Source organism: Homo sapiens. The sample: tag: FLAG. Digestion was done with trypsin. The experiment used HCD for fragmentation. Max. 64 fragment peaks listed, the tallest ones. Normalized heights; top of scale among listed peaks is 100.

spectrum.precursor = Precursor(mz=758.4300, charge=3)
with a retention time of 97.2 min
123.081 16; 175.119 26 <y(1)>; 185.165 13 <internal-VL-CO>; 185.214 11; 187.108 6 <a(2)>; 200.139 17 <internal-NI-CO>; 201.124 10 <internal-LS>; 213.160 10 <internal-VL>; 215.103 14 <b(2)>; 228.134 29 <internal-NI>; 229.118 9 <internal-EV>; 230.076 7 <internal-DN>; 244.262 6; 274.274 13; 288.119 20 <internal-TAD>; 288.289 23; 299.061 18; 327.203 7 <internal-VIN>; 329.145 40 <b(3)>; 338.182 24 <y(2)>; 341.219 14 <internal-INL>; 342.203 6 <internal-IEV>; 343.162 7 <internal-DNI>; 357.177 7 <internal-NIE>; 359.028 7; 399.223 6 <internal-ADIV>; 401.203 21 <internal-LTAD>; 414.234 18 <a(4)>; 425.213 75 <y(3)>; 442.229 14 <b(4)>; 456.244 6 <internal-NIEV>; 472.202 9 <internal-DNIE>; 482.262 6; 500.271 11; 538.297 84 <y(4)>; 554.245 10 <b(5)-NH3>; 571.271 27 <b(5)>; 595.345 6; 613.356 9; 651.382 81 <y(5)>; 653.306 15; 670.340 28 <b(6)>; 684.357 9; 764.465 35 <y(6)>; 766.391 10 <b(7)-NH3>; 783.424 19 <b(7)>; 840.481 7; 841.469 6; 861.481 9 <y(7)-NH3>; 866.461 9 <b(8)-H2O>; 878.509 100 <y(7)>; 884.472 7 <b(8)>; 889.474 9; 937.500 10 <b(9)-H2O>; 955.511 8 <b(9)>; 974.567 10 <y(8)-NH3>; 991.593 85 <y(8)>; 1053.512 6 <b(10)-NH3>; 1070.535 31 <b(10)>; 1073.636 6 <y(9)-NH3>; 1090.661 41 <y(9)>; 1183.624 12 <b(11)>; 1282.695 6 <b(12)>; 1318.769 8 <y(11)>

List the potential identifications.
VDNIEVLTADIVINLLLSYR (confidence 99%)

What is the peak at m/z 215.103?
The m/z 215.103 peak is b(2), meaning the first 2 residues (VD), charge 1+.

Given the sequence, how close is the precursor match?
The m/z should be 758.4299 in theory, so the error is +0.1 ppm.

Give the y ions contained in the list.
y1, y2, y3, y4, y5, y6, y7, y8, y9 and y11.

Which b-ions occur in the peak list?
b2, b3, b4, b5, b6, b7, b8, b9, b10, b11 and b12.